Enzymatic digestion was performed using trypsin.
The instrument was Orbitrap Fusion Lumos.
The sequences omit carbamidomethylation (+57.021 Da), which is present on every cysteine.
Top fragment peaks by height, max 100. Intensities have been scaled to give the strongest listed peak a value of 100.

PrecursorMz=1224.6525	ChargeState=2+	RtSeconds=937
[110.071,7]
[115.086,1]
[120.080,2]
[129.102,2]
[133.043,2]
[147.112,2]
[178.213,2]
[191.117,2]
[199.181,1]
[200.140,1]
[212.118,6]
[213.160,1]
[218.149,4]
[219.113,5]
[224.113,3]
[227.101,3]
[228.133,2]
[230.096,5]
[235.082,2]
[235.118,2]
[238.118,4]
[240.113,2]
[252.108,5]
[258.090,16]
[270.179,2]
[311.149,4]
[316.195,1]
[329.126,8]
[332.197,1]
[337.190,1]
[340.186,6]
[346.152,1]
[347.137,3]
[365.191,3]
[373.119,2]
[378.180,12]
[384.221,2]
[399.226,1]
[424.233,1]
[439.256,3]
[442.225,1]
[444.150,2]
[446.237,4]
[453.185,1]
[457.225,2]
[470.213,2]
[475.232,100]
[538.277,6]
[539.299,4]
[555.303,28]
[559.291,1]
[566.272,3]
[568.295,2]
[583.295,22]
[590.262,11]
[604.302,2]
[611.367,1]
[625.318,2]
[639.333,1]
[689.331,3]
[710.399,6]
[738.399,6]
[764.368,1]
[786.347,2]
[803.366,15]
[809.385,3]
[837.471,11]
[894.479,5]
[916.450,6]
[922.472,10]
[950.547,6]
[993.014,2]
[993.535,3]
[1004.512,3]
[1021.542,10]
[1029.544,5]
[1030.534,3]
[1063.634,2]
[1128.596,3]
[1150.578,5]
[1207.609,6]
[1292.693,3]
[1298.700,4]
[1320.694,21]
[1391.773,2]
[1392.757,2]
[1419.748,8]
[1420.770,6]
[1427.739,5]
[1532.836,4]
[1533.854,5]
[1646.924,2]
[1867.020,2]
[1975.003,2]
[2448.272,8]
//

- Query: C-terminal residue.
  Lysine, written K.

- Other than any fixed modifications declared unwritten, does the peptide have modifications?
  No modifications to list.

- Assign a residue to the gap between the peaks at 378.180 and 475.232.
  The spacing comes out at 97.052. That corresponds to proline (P), residue mass 97.053.

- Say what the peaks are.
    147.11 y1 +K
  218.15 y2 +A
  378.18 y3 +C
  475.23 y4 +P
  590.26 y5 +D
  689.33 y6 +V
  803.37 y7 +N
  916.45 y8 +I
  1029.54 y9 +L
  1128.60 y10 +V
  1298.70 y12 +GL
  1427.74 y13 +E
  219.11 b2 +FA
  332.20 b3 +L
  446.24 b4 +N
  583.30 b5 +H
  809.39 b7 +PE
  922.47 b8 +L
  1021.54 b9 +V
  1150.58 b10 +E
  1207.61 b11 +G
  604.30 b11^2
  1320.69 b12 +L
  1419.75 b13 +V
  710.40 b13^2
  1532.84 b14 +L
  129.10 y1-H2O
  200.14 y2-H2O
  786.35 y7-NH3
  993.01 y18-H2O^2
  993.54 y18-NH3^2
  566.27 b5-NH3
  1004.51 b9-NH3
  191.12 a2
  555.30 a5
  894.48 a8
  1292.69 a12
  2448.27 p
  213.16 int LV
  224.11 int NH-CO
  227.10 int PE
  228.13 int LN
  230.10 int PC-CO
  235.12 int HP
  252.11 int NH
  258.09 int PC
  270.18 int GLV
  329.13 int PCA
  340.19 int PEL
  365.19 int LNH
  439.26 int PELV
  442.23 int INVD
  444.15 int DPCA
  568.30 int PELVE
  625.32 int PELVEG
  110.07 Imm-H
  120.08 Imm-F
  133.04 Imm-C(cam)

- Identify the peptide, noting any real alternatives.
  #1 FALNHPELVEGLVLINVDPCAK | very strong